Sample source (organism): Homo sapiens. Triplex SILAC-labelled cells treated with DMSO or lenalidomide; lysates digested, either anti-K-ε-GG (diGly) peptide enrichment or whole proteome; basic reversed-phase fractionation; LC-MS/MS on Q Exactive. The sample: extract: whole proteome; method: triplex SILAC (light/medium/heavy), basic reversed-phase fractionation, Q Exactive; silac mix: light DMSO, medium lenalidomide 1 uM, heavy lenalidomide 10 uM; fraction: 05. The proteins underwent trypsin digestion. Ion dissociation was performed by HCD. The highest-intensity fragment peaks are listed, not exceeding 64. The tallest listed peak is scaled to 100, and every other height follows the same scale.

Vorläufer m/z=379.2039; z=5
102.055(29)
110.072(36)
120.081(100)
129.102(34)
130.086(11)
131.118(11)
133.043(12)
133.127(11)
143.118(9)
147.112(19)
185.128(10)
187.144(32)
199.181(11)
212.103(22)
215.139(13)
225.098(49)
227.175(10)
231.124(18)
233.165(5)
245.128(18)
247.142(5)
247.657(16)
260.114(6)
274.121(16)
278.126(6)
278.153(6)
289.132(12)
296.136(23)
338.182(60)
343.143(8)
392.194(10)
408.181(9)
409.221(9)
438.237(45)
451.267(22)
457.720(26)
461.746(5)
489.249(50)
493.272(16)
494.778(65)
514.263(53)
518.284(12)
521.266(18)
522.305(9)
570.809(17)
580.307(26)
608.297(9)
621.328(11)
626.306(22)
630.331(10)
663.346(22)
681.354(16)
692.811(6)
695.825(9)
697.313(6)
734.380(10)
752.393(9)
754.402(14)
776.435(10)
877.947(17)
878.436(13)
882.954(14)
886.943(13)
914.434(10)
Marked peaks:
mz,ion
147.11,y1 +K
278.15,y2 +M
392.19,y3 +N
489.25,y4 +P
245.13,y4^2+
626.31,y5 +H
754.40,y6 +K
914.43,y7 +C[Carbamidomethyl]
457.72,y7^2+
514.26,y8^2+ +L
570.81,y9^2+ +L
621.33,y10^2+ +T
296.14,b3 +ASH
409.22,b4 +L
522.31,b5 +L
752.39,b7 +ET
129.10,y1-H2O
130.09,y1-NH3
278.13,b3-H2O
734.38,b7-H2O
338.18,internal SHL
343.14,internal PNM
451.27,internal SHLL
102.06,imm(E)
110.07,imm(H)
133.04,imm(C(cam))
Sequences that fit:
1) ASHLLETLLC[Carbamidomethyl]KHPNMK (confident, 99%)
Error: +1.2 ppm; Matched intensity: 43%; Protein's organism: Homo sapiens